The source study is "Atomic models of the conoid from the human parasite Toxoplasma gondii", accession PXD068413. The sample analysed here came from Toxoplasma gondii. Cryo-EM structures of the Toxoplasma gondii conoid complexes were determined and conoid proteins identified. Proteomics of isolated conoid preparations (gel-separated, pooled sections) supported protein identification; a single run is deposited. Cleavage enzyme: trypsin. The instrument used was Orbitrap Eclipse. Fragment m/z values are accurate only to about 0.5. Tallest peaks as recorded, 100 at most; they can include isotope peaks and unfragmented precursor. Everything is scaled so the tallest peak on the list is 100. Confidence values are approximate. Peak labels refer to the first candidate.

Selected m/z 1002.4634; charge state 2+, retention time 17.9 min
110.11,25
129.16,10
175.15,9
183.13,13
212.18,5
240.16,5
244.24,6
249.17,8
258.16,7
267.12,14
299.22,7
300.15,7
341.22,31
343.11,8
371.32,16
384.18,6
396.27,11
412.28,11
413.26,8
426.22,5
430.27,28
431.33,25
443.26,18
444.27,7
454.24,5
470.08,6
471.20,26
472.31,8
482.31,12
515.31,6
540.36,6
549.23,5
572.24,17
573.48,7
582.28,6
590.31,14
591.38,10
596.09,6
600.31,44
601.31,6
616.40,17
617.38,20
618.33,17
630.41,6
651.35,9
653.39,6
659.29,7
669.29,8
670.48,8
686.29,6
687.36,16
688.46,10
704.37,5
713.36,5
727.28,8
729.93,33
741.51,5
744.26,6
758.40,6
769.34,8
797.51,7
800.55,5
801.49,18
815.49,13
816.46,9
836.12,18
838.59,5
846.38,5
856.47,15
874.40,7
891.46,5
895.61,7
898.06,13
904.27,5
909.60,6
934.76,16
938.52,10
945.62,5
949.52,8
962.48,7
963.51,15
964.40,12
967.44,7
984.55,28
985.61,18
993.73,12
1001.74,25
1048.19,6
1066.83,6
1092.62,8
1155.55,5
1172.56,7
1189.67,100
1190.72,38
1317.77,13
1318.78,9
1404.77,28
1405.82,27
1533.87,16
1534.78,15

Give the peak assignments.
1189.67 (y9); 600.31 (b5); 1190.72 (y9 13C); 1404.77 (y11); 1405.82 (y11 13C); 471.20 (b4); 110.11 (Imm-H); 836.12 (y13++); 443.26 (a4); 572.24 (a5); 687.36 (b6); 1533.87 (y12); 1534.78 (y12 13C); 963.51 (y7); 815.49 (b7); 1317.77 (y10); 993.73 (p-H2O++); 688.46 (y5); 1318.78 (y10 13C); 816.46 (y6); 175.15 (y1); 670.48 (y5-H2O); 1092.62 (y8); 669.29 (b6-H2O); 472.31 (b4 13C); 1172.56 (y9-NH3); 797.51 (b7-H2O); 895.61 (b8-NH3); 601.31 (b5 13C); 582.28 (b5-H2O); 945.62 (y7-H2O); 454.24 (b4-NH3)

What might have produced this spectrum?
GFEHESKPEFQQQQER - almost certain

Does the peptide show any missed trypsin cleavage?
It has none.

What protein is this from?
Splicing factor U2AF protein (TGME49_308920, A0A125YHH5), residues 539 to 554.